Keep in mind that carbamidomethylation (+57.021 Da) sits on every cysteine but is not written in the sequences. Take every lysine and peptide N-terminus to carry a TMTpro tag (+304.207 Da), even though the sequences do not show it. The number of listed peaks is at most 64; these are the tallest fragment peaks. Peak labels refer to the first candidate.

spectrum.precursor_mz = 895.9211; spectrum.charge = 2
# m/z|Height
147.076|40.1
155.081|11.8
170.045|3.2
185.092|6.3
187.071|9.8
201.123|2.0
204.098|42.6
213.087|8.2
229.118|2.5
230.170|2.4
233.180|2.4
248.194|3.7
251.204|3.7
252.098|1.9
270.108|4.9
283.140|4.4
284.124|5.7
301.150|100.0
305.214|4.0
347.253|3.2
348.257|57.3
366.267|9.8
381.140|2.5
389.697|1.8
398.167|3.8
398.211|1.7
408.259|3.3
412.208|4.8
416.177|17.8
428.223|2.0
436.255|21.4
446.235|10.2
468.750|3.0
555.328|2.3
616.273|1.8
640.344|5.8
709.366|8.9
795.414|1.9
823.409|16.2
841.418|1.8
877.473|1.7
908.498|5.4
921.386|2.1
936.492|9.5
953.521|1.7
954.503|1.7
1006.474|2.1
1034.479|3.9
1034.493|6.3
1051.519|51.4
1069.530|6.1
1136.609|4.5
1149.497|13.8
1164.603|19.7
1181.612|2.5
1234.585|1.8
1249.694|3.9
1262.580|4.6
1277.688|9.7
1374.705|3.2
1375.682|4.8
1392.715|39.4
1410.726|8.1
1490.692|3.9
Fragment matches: 301.150 = y3, 1051.519 = b7-98, 204.098 = y2, 147.076 = y1, 1392.715 = b10-98, 436.255 = b1, 1164.603 = b8-98, 416.177 = y4, 823.409 = b5-98, 1149.497 = b7, 155.081 = internal PG, 187.071 = y2-17, 1277.688 = b9-98, 936.492 = b6-98, 709.366 = b4-98, 213.087 = internal DP, 185.092 = internal DP-28, 640.344 = b3, 284.124 = y3-17, 270.108 = internal DPG, 1262.580 = b8, 283.140 = y3-18, 305.214 = tag ion, 1490.692 = b10, 1034.479 = b6, 398.167 = y4-18, 408.259 = a1, 229.118 = internal LD, 555.328 = a2, 1006.474 = a6, 921.386 = b5, 201.123 = internal LD-28, 1234.585 = a8
Assignment: MFGS(ph)NLDLLDPGQ
Assignment confidence: 99%
Mods: phosphorylation on S4
Formula: C69[13C]7H121N16[15N]2O27PS
Mass error: -0.3 ppm
Matched intensity: 74%
Bonds covered: 10 of 12
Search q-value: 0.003
From protein: cAMP-dependent protein kinase type II-alpha regulatory subunit (Prkar2a, P12368)
Location: 389-401
Species: Rattus norvegicus
Precursor neutral mass: 1789.828 Da
Order not fixed by the main ion series: F2-G3, S4-N5

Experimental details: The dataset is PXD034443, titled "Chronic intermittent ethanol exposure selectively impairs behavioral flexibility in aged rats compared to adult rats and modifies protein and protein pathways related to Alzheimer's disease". The sample was sourced from Rattus norvegicus. Sample details: material: hippocampus; time: aged (70 weeks old at start); tmt mix: ethanol gavage and water gavage rats; fraction: 19. Cleavage enzyme: trypsin. The peptides were measured on Q Exactive HF.